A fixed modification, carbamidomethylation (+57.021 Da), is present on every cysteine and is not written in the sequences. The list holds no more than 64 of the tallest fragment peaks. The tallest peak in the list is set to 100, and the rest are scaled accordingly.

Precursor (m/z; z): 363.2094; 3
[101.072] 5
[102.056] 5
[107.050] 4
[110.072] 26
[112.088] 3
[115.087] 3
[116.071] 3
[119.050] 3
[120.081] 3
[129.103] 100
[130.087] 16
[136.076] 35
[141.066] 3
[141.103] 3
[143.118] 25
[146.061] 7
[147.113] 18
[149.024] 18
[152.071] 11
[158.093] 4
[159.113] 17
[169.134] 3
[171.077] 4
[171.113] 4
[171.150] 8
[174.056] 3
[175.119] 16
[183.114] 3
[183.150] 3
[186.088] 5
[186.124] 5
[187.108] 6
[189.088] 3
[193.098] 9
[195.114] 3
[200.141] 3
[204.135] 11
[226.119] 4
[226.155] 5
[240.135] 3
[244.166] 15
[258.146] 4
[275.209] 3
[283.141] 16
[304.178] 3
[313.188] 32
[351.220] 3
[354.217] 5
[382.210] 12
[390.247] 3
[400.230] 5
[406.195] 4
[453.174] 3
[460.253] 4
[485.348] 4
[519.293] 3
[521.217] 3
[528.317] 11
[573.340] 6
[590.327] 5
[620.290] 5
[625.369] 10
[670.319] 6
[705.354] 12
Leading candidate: AVTDKINAQK [0.99]
Mods: none
Chemical formula: C46H82N14O16
Monoisotopic mass: 1086.6033 Da
Share of listed intensity explained: 34%
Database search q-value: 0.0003
Protein match: Acyl-CoA dehydrogenase family member 11 (acd-3, Q1K855)
Protein positions: 416-425
Measured neutral mass: 1086.606 Da
Residues whose order the peaks leave open: A1-V2, T3-D4, N7-Q9
Assignments: 101.072 immonium Q | 129.103 y1-H2O | 130.087 y1-NH3 | 143.118 a2 | 147.113 y1 | 171.113 b2 | 244.166 a3 | 258.146 b5²⁺ | 351.220 y6²⁺ | 460.253 y4 | 573.340 y5

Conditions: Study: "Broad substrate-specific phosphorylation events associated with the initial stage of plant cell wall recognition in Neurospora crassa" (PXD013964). The specimen is from Neurospora crassa. The sample: strain: FGSC 2489; genotype: wild type; medium: Vogel's salts, pre-grown on 2% sucrose; treatment: cellobiose; dose: 0.5%; time: 2 minute. The protease here was trypsin. Mass spectrometer used: Q Exactive.